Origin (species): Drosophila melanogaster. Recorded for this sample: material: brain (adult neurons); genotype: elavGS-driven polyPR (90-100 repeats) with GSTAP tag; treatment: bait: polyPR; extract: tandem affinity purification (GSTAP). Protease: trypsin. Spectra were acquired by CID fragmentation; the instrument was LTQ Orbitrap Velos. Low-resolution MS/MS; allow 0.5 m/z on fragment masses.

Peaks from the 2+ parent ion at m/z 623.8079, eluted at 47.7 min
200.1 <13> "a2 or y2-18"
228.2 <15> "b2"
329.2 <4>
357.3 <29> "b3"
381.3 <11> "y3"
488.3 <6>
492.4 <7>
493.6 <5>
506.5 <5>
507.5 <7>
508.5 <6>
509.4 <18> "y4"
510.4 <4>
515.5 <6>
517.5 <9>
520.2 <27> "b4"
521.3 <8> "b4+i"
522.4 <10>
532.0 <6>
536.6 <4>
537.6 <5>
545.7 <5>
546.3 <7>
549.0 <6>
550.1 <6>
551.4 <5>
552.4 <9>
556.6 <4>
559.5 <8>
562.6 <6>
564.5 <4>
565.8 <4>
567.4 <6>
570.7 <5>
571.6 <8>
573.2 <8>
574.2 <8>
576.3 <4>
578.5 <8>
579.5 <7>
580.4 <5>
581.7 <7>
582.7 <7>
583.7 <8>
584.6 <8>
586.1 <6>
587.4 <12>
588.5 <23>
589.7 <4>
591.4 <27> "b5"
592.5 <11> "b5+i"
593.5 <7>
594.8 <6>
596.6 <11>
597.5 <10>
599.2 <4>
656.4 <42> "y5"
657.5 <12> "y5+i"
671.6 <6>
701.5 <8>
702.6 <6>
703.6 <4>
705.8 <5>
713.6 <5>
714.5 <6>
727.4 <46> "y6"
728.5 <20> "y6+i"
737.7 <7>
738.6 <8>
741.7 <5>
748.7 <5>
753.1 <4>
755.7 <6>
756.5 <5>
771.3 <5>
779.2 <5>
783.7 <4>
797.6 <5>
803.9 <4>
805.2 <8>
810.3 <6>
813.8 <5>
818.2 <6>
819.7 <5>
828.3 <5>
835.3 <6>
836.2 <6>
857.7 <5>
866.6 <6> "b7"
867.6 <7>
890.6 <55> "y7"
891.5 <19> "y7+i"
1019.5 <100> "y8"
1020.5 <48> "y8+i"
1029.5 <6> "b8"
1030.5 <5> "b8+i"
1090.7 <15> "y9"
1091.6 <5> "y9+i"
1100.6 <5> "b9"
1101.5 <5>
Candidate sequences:
1. [+57.0215]-VAEYAFQYAK - medium